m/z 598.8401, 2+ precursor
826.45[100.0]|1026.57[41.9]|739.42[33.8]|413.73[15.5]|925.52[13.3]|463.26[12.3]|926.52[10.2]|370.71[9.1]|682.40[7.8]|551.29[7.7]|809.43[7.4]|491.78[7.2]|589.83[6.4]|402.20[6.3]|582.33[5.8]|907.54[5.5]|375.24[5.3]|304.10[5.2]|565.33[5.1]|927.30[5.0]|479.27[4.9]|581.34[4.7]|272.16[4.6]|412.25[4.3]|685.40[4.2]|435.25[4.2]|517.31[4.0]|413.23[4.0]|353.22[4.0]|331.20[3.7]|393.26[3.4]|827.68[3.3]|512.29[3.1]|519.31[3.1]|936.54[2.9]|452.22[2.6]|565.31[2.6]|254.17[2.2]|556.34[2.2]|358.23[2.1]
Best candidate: GITVSGGIHISR
Probability correct: 0.99
Modifications: none | Chemical formula: C51H89N17O16 | Precursor mass error: -1.4 ppm | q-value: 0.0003 | Protein match: Fatty acid synthase (Fasn, P19096) | Location: 1086-1097 | Taxon: Mus musculus | Peptide ends: one end was not made by the enzyme | Residues the ladder does not order: G1-I2, G7-I8, I10-R12
Assignments: y3+ 375.24, y4+ 512.29, y6+ 682.40, y7+ 739.42, y8+ 826.45, y8++ 413.73, y9+ 925.52, y9++ 463.26, y10+ 1026.57, b3+ 272.16, b8+ 685.40, y8-NH3+ 809.43, b4-H2O+ 353.22, parent-H2O++ 589.83

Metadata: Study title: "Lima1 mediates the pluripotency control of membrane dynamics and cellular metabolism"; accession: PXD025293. Sample species: Mus musculus. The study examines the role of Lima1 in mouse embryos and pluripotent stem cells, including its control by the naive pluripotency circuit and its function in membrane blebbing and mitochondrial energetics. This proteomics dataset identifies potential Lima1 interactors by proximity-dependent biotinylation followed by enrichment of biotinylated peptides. The sample: treatment: proximity-dependent biotinylation of Lima1 interactors; extract: anti-biotin antibody enrichment of biotinylated peptides. The protease used was trypsin. The peptides were measured on timsTOF Pro. The software merged each recognised isotope cluster into one peak at charge 1.